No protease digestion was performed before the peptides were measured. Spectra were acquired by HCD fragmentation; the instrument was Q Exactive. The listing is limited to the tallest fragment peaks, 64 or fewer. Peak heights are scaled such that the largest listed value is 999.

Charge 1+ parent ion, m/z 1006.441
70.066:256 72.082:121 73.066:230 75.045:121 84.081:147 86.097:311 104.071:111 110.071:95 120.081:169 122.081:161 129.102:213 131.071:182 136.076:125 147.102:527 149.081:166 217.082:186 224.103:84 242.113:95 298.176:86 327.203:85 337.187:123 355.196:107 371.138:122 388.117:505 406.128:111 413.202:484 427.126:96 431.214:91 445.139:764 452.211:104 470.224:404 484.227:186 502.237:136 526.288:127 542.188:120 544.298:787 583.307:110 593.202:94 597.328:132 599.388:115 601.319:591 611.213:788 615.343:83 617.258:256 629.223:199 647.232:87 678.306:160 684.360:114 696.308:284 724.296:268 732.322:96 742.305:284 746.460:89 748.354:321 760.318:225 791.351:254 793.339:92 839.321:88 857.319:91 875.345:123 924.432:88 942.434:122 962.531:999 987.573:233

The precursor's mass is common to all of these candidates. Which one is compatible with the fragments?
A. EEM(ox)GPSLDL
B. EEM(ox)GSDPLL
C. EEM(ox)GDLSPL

Option: A; peptide: EEM(ox)GPSLDL.

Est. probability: 99%
Peak assignments: y(5) = 544.298; b(4)-H2O = 445.139; y(6) = 601.319; internal-PSLD = 413.202; y(7) = 748.354; imm. L/I = 86.097; b(7)-H2O = 742.305; imm. P = 70.066; b(7) = 760.318; b(6)-H2O = 629.223; y(5)-H2O = 526.288; b(8) = 875.345; b(5)-H2O = 542.188; y(7)-CH4SO = 684.360; b(3) = 406.128; y(6)-H2O = 583.307; internal-GPSL = 355.196; a(7) = 732.322; internal-GPS = 242.113; b(6) = 647.232; internal-PSL = 298.176; internal-GPS-H2O = 224.103